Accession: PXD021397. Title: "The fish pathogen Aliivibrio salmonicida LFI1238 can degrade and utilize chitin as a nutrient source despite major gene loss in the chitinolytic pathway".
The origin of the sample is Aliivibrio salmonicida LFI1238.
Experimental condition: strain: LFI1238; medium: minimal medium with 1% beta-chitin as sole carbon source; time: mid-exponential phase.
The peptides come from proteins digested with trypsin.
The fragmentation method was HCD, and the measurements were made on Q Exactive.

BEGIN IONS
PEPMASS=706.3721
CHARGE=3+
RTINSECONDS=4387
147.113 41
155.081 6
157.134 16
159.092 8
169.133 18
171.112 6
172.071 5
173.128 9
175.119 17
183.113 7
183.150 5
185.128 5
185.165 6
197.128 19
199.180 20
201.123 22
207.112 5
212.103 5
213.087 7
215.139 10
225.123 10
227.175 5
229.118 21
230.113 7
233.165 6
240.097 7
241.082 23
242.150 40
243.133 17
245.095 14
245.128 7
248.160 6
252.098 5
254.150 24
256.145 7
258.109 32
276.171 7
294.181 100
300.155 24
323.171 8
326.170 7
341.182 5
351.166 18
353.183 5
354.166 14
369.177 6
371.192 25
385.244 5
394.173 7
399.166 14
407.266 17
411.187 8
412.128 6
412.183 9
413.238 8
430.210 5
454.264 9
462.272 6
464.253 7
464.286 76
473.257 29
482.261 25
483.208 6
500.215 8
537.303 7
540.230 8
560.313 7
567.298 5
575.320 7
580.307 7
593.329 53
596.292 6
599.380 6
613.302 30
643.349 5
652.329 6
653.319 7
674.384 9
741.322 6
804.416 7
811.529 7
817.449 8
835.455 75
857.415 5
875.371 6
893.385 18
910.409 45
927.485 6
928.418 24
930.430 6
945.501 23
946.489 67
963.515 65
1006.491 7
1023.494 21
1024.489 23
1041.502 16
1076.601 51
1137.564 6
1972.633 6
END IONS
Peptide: LDGPVMGNGSIIQELEGLFK (99%)
Molecular formula: C94H153N23O30S
Monoisotopic mass: 2116.0874 Da
Precursor mass error: +3.3 ppm
Bond coverage: 12 of 19
From protein: Pyruvate dehydrogenase E1 component (aceE, B6ELF6)
Residues: 263-282
Precursor neutral mass: 2116.094 Da
What each peak is: 294.181 is y2, 464.286 is y4, 835.455 is y7, 946.489 is y8-17, 963.515 is y8, 593.329 is y5, 1076.601 is y9, 910.409 is b10-18, 147.113 is y1, 242.150 is IQ internal, 258.109 is QE internal, 613.302 is b6, 473.257 is y8-18^2, 482.261 is b5, 371.192 is IQE internal, 928.418 is b10, 300.155 is LEG internal, 254.150 is GPV internal, 945.501 is y8-18, 201.123 is a2, 229.118 is b2, 1023.494 is b11-18, 199.180 is II-28 internal, 197.128 is PV internal, 169.133 is PV-28 internal, 407.266 is y3, 243.133 is EL internal, 1041.502 is b11, 225.123 is EL-18 internal, 215.139 is EL-28 internal, 454.264 is a5, 817.449 is y7-18, 413.238 is LEGL internal, 575.320 is y5-18, 230.113 is QE-28 internal, 240.097 is QE-18 internal, 276.171 is y2-18, 464.253 is b5-18, 1137.564 is b12-17, 155.081 is GP internal, 369.177 is DGPV internal, 171.112 is GL internal, 172.071 is GN internal, 227.175 is II internal, 353.183 is IQE-18 internal